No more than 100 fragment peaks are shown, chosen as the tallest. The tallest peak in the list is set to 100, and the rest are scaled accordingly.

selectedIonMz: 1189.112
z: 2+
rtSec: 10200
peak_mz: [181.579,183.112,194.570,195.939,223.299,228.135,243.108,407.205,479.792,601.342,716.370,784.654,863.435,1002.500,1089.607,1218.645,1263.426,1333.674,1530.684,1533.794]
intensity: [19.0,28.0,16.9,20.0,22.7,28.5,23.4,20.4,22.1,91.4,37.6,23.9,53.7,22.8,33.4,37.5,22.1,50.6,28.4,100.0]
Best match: GAVFQNNITVDELLFDGQQIR (0.90)
Elemental formula: C105H165N29O34
Monoisotopic mass: 2376.2074 Da
Explained intensity: 65%
Cleavages seen: 8 of 20
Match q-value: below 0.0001
Protein match: Phytoene desaturase (CT0807, Q8KE83)
Protein's organism: Chlorobaculum tepidum
Order not shown by the fragments: G1-V3, F4-I8, T9-V10, G17-R21
Assignments:
b3	228.135
internal QN	243.108
y5	601.342
y6	716.370
y7	863.435
y9	1089.607
y10	1218.645
y11	1333.674
y13	1533.794

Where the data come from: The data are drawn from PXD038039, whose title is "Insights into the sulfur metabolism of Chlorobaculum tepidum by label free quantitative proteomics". Organism of origin: Chlorobaculum tepidum TLS. Experimental condition: material: whole cell lysate; time: 40 hours post incubation. Proteins were subjected to digestion with trypsin. Fragmentation was carried out by HCD.